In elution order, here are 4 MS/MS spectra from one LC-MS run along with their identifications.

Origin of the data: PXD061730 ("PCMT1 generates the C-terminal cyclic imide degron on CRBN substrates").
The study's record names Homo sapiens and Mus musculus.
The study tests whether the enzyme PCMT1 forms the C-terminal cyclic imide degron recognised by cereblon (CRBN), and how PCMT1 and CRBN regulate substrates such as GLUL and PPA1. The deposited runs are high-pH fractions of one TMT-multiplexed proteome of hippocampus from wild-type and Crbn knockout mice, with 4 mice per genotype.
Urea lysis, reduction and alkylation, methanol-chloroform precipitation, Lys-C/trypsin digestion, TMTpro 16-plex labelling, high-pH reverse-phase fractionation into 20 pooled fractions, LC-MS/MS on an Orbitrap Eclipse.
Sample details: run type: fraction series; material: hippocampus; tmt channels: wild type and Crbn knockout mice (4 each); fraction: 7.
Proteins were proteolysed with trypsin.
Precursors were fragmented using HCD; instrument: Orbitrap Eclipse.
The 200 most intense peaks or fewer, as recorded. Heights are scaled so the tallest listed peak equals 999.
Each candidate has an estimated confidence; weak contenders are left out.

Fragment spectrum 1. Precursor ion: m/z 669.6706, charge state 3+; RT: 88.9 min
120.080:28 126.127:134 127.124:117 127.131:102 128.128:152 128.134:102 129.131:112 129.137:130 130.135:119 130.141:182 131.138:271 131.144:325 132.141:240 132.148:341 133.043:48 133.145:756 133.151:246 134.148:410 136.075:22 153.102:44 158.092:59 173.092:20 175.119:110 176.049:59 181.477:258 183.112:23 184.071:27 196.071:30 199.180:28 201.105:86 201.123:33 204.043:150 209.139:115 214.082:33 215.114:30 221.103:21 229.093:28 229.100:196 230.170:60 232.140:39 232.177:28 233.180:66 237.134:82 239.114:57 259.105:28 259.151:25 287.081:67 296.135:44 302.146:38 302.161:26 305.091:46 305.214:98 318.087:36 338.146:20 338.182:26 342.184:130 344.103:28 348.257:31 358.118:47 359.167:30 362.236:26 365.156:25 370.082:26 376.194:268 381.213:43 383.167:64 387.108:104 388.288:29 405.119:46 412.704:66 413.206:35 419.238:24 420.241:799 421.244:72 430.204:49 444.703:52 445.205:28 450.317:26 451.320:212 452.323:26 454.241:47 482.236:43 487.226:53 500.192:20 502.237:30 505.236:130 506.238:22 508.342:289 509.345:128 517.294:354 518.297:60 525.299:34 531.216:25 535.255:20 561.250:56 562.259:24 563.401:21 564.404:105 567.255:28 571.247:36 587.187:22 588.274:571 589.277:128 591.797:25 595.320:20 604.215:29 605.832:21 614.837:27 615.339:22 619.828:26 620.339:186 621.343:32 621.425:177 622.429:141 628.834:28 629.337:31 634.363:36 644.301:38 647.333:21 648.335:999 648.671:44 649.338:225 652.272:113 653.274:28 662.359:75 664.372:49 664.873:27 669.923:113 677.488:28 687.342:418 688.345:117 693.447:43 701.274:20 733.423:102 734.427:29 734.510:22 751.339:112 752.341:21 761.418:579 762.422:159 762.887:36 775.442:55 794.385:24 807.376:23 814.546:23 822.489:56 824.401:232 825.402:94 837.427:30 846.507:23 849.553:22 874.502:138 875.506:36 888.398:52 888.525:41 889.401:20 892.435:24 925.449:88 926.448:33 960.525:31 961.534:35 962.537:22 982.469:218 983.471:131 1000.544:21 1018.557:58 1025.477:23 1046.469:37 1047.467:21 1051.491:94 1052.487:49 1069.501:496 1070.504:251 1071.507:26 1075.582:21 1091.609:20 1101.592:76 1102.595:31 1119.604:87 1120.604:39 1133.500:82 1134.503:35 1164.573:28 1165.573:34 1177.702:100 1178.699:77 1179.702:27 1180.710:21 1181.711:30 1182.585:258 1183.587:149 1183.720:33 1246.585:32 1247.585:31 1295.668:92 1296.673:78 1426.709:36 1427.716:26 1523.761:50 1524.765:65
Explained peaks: 175.119 y1 +R, 232.140 y2 +G, 376.194 y4 +GS, 505.236 y5 +E, 652.272 y6 +M[Oxidation], 751.339 y7 +V, 888.398 y8 +H, 444.703 y8^2, 1046.469 y10 +GT, 1133.500 y11 +S, 567.255 y11^2, 1246.585 y12 +L, 794.385 y15^2 +PML, 420.241 b1 +[TMTpro]-D, 517.294 b2 +P, 648.335 b3 +M, 761.418 b4 +L, 874.502 b5 +L, 961.534 b6 +S, 1018.557 b7 +G, 1119.604 b8 +T, 628.834 b9^2 +H, 158.092 y1-17, 215.114 y2-17, 302.146 y3-17, 359.167 y4-17, 487.226 y5-18, 588.274 y6-64, 687.342 y7-64, 824.401 y8-64, 412.704 y8-64^2, 925.449 y9-64, 982.469 y10-64, 1069.501 y11-64, 535.255 y11-64^2, 1182.585 y12-64, 1295.668 y13-64, 1426.709 y14-64, 1523.761 y15-64, 1000.544 b7-18, 1101.592 b8-18, 619.828 b9-18^2, 620.339 a3, 733.423 a4, 846.507 a5, 1091.609 a8, 183.112 internal-LS-18, 201.105 internal-PM-28, 201.123 internal-LS, 209.139 internal-HV-28, 221.103 internal-TH-18, 229.100 internal-PM, 237.134 internal-HV, 239.114 internal-TH, 296.135 internal-GTH, 338.182 internal-THV, 342.184 internal-PML, 383.167 internal-SGTH, 305.214 cleaved tag, 126.127 reporter ion, 127.124 reporter ion, 127.131 reporter ion, 128.128 reporter ion, 128.134 reporter ion, 129.131 reporter ion, 129.137 reporter ion, 130.135 reporter ion, 130.141 reporter ion, 131.138 reporter ion, 131.144 reporter ion, 132.141 reporter ion, 132.148 reporter ion, 133.145 reporter ion, 133.151 reporter ion, 134.148 reporter ion, 413.206 y8-64^2 13C, 421.244 b1 13C, 445.205 y8^2 13C, 506.238 y5 13C, 518.297 b2 13C, 589.277 y6-64 13C, 621.343 a3 13C, 629.337 b9^2 13C, 649.338 b3 13C, 653.274 y6 13C, 688.345 y7-64 13C, 734.427 a4 13C, 752.341 y7 13C, 762.422 b4 13C, 825.402 y8-64 13C, 875.506 b5 13C, 889.401 y8 13C, 926.448 y9-64 13C, 962.537 b6 13C, 983.471 y10-64 13C, 1047.467 y10 13C, 1070.504 y11-64 13C, 1071.507 y11-64 13C2, 1102.595 b8-18 13C, 1120.604 b8 13C, 1134.503 y11 13C, 1183.587 y12-64 13C, 1247.585 y12 13C, 1296.673 y13-64 13C, 1427.716 y14-64 13C, 1524.765 y15-64 13C
Rank 1: [TMTpro]-DPMLLSGTHVM[Oxidation]EGSGR - 99%
Matched intensity: 75%; Neutral mass: 2005.990 Da; Residues the ladder does not order: G13-S14

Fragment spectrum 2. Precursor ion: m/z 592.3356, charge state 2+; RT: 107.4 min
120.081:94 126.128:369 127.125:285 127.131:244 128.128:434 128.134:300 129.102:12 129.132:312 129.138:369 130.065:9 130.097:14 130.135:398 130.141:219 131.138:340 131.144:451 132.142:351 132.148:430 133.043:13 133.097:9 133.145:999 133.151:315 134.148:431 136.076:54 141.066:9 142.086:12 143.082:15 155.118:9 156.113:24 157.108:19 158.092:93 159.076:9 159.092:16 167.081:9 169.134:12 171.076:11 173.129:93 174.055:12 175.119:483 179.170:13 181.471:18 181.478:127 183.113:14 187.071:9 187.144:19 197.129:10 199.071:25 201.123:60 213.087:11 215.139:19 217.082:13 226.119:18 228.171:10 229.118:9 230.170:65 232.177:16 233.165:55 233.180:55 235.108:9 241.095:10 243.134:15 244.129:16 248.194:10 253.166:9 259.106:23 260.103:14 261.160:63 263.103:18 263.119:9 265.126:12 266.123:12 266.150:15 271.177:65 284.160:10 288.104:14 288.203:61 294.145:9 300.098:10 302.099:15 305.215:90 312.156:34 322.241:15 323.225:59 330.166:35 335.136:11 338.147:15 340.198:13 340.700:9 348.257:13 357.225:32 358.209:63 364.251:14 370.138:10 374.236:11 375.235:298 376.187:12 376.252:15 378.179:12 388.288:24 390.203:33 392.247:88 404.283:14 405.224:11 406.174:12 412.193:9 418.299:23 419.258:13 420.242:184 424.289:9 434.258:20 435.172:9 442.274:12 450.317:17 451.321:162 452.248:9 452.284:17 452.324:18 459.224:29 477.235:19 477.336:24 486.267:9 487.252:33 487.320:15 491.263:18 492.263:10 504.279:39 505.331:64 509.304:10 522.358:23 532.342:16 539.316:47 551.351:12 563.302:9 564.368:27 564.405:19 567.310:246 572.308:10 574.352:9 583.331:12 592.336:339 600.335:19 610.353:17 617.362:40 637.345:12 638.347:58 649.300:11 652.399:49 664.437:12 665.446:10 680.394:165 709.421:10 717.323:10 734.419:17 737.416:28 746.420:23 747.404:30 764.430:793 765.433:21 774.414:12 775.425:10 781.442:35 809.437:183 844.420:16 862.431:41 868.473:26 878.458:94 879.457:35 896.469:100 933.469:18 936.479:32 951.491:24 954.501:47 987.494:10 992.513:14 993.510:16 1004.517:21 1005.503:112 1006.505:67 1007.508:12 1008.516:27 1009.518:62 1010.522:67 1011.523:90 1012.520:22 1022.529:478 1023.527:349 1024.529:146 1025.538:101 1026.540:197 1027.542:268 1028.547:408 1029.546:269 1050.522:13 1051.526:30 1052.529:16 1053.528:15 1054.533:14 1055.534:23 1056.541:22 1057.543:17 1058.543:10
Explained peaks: 175.119 y1 +R, 288.203 y2 +I, 375.235 y3 +S, 504.279 y4 +E, 617.362 y5 +L, 764.430 y6 +F, 420.242 b1 +[TMTpro]-D, 567.310 b2 +F, 680.394 b3 +L, 809.437 b4 +E, 896.469 b5 +S, 157.108 y1-18, 158.092 y1-17, 271.177 y2-17, 357.225 y3-18, 358.209 y3-17, 486.267 y4-18, 487.252 y4-17, 244.129 y4-17^2, 600.335 y5-17, 746.420 y6-18, 747.404 y6-17, 878.458 b5-18, 392.247 a1, 539.316 a2, 652.399 a3, 781.442 a4, 868.473 a5, 583.331 prec-18^2, 592.336 prec^2, 173.129 internal-SI-28, 183.113 internal-SI-18, 199.071 internal-ES-18, 201.123 internal-SI, 215.139 internal-LE-28, 217.082 internal-ES, 233.165 internal-FL-28, 243.134 internal-LE, 261.160 internal-FL, 312.156 internal-LES-18, 330.166 internal-LES, 390.203 internal-FLE, 477.235 internal-FLES, 120.081 imm F, 305.215 cleaved tag, 126.128 reporter ion, 127.125 reporter ion, 127.131 reporter ion, 128.128 reporter ion, 128.134 reporter ion, 129.132 reporter ion, 129.138 reporter ion, 130.135 reporter ion, 130.141 reporter ion, 131.138 reporter ion, 131.144 reporter ion, 132.142 reporter ion, 132.148 reporter ion, 133.145 reporter ion, 133.151 reporter ion, 134.148 reporter ion, 765.433 y6 13C, 879.457 b5-18 13C
Rank 1: [TMTpro]-DFLESIR - 99%
Matched intensity: 68%; Neutral mass: 1182.657 Da; Residues the ladder does not order: none

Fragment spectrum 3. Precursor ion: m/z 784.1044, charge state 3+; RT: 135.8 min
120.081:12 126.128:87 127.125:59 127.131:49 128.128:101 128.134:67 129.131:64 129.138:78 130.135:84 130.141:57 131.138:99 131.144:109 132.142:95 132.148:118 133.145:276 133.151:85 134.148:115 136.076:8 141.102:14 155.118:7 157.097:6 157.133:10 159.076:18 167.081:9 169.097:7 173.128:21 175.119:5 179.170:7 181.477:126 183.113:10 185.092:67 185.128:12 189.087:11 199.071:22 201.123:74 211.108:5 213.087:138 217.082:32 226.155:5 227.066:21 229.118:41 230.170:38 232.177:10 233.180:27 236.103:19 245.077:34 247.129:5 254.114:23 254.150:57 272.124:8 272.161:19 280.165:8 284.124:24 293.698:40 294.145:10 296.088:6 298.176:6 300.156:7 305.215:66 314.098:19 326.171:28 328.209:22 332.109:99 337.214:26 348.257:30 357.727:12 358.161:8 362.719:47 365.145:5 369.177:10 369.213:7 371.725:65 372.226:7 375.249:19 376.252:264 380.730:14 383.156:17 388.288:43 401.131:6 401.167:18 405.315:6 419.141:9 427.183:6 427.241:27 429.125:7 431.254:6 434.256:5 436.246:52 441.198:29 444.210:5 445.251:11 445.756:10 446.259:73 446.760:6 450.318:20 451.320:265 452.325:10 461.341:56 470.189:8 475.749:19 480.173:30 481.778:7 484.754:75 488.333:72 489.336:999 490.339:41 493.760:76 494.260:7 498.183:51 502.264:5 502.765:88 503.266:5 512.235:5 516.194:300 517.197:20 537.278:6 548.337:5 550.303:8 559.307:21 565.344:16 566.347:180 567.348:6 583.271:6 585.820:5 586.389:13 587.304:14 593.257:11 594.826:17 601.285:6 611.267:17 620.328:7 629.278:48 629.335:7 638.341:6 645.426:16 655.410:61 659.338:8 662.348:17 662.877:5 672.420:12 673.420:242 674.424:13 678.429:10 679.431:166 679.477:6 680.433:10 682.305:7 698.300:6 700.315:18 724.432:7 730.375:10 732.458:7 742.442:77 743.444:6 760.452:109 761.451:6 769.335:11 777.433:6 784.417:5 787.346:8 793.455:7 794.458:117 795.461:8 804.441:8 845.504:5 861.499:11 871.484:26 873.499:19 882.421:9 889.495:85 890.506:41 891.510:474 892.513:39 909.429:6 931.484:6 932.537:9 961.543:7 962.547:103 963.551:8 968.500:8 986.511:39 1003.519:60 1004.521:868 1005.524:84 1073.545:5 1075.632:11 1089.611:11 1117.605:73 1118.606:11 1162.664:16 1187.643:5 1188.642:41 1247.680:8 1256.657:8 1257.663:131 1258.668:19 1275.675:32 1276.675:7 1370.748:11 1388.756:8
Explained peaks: 451.320 y1 +K[TMTpro], 566.347 y2 +D, 679.431 y3 +L, 794.458 y4 +D, 891.510 y5 +P, 446.259 y5^2, 962.547 y6 +A, 481.778 y6^2, 1075.632 y7 +L, 1162.664 y8 +S, 931.484 y15^2, 376.252 b1 +[TMTpro]-A, 489.336 b2 +L, 586.389 b3 +P, 673.420 b4 +S, 760.452 b5 +S, 889.495 b6 +E, 1004.521 b7 +D, 1117.605 b8 +L, 1188.642 b9 +A, 1275.675 b10 +S, 1388.756 b11 +L, 548.337 y2-18, 777.433 y4-17, 873.499 y5-18, 655.410 b4-18, 742.442 b5-18, 871.484 b6-18, 986.511 b7-18, 1257.663 b10-18, 1370.748 b11-18, 348.257 a1, 461.341 a2, 645.426 a4, 732.458 a5, 861.499 a6, 1089.611 a8, 1247.680 a10, 141.102 internal-AP-28, 157.097 internal-PS-28, 157.133 internal-LA-28, 159.076 internal-AS, 167.081 internal-PS-18, 169.097 internal-AP, 173.128 internal-SL-28, 183.113 internal-SL-18, 185.092 internal-PS, 185.128 internal-LA, 189.087 internal-SE-28, 199.071 internal-SE-18, 201.123 internal-SL, 213.087 internal-PD, 217.082 internal-SE, 227.066 internal-ED-18, 229.118 internal-DL, 245.077 internal-ED, 254.114 internal-PSS-18, 254.150 internal-LAS-18, 272.124 internal-PSS, 272.161 internal-LAS, 280.165 internal-LPS-18, 284.124 internal-APD, 298.176 internal-LPS, 300.156 internal-DLA, 314.098 internal-SED-18, 326.171 internal-PDL, 332.109 internal-SED, 358.161 internal-EDL, 369.213 internal-SLAP, 401.167 internal-PSSE, 419.141 internal-SSED, 441.198 internal-PDLD, 516.194 internal-PSSED, 629.278 internal-PSSEDL, 305.215 cleaved tag, 126.128 reporter ion, 127.125 reporter ion, 127.131 reporter ion, 128.128 reporter ion, 128.134 reporter ion, 129.131 reporter ion, 129.138 reporter ion, 130.135 reporter ion, 130.141 reporter ion, 131.138 reporter ion, 131.144 reporter ion, 132.142 reporter ion, 132.148 reporter ion, 133.145 reporter ion, 133.151 reporter ion, 134.148 reporter ion, 446.760 y5^2 13C, 452.325 y1 13C, 490.339 b2 13C, 517.197 internal-PSSED 13C, 567.348 y2 13C, 674.424 b4 13C, 680.433 y3 13C, 743.444 b5-18 13C, 761.451 b5 13C, 795.461 y4 13C, 890.506 b6 13C, 892.513 y5 13C, 963.551 y6 13C, 1005.524 b7 13C, 1118.606 b8 13C, 1258.668 b10-18 13C, 1276.675 b10 13C
Rank 1: [TMTpro]-ALPSSEDLASLAPDLDK[TMTpro] - 99%
Matched intensity: 83%; Neutral mass: 2349.291 Da; Residues the ladder does not order: none

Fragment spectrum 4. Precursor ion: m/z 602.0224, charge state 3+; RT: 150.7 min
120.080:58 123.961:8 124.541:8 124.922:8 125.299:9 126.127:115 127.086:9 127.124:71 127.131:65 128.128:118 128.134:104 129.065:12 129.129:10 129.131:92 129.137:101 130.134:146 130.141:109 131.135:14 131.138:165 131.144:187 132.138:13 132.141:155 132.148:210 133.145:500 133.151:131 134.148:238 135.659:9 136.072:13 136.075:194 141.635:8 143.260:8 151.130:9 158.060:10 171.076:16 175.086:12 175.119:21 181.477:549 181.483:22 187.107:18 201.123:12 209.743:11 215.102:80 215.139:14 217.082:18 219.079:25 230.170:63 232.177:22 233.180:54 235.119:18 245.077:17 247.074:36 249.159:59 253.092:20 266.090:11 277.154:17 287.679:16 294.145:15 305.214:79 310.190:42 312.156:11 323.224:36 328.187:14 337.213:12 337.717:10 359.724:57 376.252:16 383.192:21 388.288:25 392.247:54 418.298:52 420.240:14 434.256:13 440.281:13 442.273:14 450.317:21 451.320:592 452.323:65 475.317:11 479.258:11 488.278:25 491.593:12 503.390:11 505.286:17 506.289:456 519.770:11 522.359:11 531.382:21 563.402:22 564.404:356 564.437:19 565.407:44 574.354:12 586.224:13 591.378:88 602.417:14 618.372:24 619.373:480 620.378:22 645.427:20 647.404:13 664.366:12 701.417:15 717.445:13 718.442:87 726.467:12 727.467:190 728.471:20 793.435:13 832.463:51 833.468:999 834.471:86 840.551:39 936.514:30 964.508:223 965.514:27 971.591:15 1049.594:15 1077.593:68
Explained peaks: 451.320 y1 +K[TMTpro], 564.404 y2 +L, 727.467 y3 +Y, 840.551 y4 +L, 971.591 y5 +M, 392.247 b1 +[TMTpro]-S, 506.289 b2 +N, 619.373 b3 +I, 718.442 b4 +V, 833.468 b5 +D, 964.508 b6 +M, 1077.593 b7 +L, 488.278 b2-18, 701.417 b4-17, 591.378 a3, 936.514 a6, 1049.594 a7, 187.107 internal-VD-28, 215.102 internal-VD, 219.079 internal-DM-28, 247.074 internal-DM, 249.159 internal-LY-28, 277.154 internal-LY, 328.187 internal-IVD, 136.075 imm Y, 305.214 cleaved tag, 126.127 reporter ion, 127.124 reporter ion, 127.131 reporter ion, 128.128 reporter ion, 128.134 reporter ion, 129.129 reporter ion, 129.131 reporter ion, 129.137 reporter ion, 130.134 reporter ion, 130.141 reporter ion, 131.135 reporter ion, 131.138 reporter ion, 131.144 reporter ion, 132.138 reporter ion, 132.141 reporter ion, 132.148 reporter ion, 133.145 reporter ion, 133.151 reporter ion, 134.148 reporter ion, 452.323 y1 13C, 565.407 y2 13C, 620.378 b3 13C, 728.471 y3 13C, 834.471 b5 13C, 965.514 b6 13C
Rank 1: [TMTpro]-SNIVDMLYLK[TMTpro] - 99%
Matched intensity: 80%; Neutral mass: 1803.045 Da; Residues the ladder does not order: none